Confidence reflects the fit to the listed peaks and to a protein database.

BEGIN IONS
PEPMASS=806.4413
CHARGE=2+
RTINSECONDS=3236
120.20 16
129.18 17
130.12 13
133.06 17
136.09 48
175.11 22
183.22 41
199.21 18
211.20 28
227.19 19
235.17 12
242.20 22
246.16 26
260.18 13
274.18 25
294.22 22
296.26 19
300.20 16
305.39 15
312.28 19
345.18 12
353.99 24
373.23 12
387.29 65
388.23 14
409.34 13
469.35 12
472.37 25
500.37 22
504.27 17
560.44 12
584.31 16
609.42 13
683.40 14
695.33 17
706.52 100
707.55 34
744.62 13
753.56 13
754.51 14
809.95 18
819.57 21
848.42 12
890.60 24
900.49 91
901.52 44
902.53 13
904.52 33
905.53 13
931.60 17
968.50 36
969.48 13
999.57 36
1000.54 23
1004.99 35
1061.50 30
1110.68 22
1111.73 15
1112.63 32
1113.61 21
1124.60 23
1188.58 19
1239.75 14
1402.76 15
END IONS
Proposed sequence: LLC[Carbamidomethyl]IIVPNQEDVAK - 90%
Formula: C71H122N18O22S | Share of listed intensity explained: 29% | Bonds covered: 5 of 13 | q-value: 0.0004 | Protein match: Acetyltransferase component of pyruvate dehydrogenase complex (A0A913WX16) | Residues: 140-153 | Neutral mass: 1610.868 Da
Identified fragments:
129.18	y1-18
199.21	a2
227.19	b2
300.20	y3-17
387.29	b3
388.23	b3 isotope
472.37	a4
500.37	b4
900.49	y8
901.52	y8 isotope
999.57	y9
1000.54	y9 isotope
1112.63	y10
1113.61	y10 isotope

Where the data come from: organism=Exaiptasia diaphana. Sample details: material: host tissue fraction (symbionts removed). The peptides result from digestion with trypsin. The instrument was Orbitrap Fusion Lumos, and the fragmentation method was HCD. Fragment m/z values are accurate only to about 0.5.